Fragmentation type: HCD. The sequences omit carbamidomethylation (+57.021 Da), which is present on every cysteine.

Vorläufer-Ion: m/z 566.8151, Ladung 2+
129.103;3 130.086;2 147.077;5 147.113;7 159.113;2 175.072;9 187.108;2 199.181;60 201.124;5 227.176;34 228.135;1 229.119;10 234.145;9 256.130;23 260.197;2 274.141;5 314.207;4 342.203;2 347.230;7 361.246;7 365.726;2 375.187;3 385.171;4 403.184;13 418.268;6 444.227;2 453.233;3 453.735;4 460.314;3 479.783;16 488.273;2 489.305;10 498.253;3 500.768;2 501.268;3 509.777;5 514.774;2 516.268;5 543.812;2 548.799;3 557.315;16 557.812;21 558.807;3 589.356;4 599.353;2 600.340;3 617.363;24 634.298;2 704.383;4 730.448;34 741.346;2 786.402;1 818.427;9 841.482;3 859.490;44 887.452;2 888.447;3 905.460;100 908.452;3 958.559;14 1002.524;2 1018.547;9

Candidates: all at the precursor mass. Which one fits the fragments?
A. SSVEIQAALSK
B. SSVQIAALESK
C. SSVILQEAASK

Best fit: A

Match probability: 0.99
Peak assignments:
m/z 147.113: y1
m/z 234.145: y2
m/z 347.230: y3
m/z 418.268: y4
m/z 489.305: y5
m/z 617.363: y6
m/z 730.448: y7
m/z 365.726: y7^2
m/z 859.490: y8
m/z 958.559: y9
m/z 479.783: y9^2
m/z 175.072: b2
m/z 274.141: b3
m/z 403.184: b4
m/z 516.268: b5
m/z 786.402: b8
m/z 129.103: y1-H2O
m/z 130.086: y1-NH3
m/z 599.353: y6-H2O
m/z 600.340: y6-NH3
m/z 841.482: y8-H2O
m/z 256.130: b3-H2O
m/z 385.171: b4-H2O
m/z 498.253: b5-H2O
m/z 147.077: a2
m/z 375.187: a4
m/z 488.273: a5
m/z 557.812: precursor-H2O^2
m/z 159.113: internal-SV-CO
m/z 187.108: internal-SV
m/z 201.124: internal-LS
m/z 229.119: internal-VE
m/z 342.203: internal-VEI